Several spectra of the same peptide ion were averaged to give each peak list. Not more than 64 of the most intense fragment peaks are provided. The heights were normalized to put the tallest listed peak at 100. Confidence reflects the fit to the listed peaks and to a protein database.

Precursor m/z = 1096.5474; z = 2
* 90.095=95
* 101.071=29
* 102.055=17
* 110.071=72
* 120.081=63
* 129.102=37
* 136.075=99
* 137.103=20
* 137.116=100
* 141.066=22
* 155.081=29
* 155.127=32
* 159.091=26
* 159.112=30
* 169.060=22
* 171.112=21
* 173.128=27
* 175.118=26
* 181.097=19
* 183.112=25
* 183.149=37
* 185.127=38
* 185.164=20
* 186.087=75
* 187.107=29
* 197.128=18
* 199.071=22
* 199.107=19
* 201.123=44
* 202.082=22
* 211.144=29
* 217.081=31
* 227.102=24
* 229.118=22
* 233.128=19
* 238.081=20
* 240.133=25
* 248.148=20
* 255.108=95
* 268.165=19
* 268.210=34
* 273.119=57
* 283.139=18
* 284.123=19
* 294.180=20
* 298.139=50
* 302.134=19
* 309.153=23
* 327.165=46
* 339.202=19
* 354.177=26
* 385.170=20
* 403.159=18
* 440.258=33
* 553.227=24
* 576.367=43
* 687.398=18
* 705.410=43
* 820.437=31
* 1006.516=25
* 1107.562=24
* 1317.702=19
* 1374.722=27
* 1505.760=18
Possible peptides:
1. ANSVDTVMGPLTWDEK(+8.01)GDLK(+8.01) (confident)
PTMs: a heavy SILAC label on K16 and a heavy SILAC label on K20
Molecular formula: C82[13C]12H150N20[15N]4O33S
Calculated monoisotopic mass: 2191.0802 Da
Share of listed intensity explained: 40%
Cleavages seen: 13 of 19
Order not shown by the fragments: A1-N2, V4-V7, P10-L11, G17-D18
Explained peaks:
155.127  y1
268.210  y2
440.258  y4
576.367  y5
705.410  y6
820.437  y7
1006.516  y8
1107.562  y9
1317.702  y11
1374.722  y12
1505.760  y13
186.087  b2
273.119  b3
137.116  y1-H2O
687.398  y6-H2O
169.060  b2-NH3
255.108  b3-H2O
354.177  b4-H2O
268.165  int. GPL
284.123  int. SVD-H2O
302.134  int. SVD
403.159  int. TWD
102.055  E immonium
159.091  W immonium

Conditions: Sample source (organism): Escherichia coli. Fragmentation was done with HCD.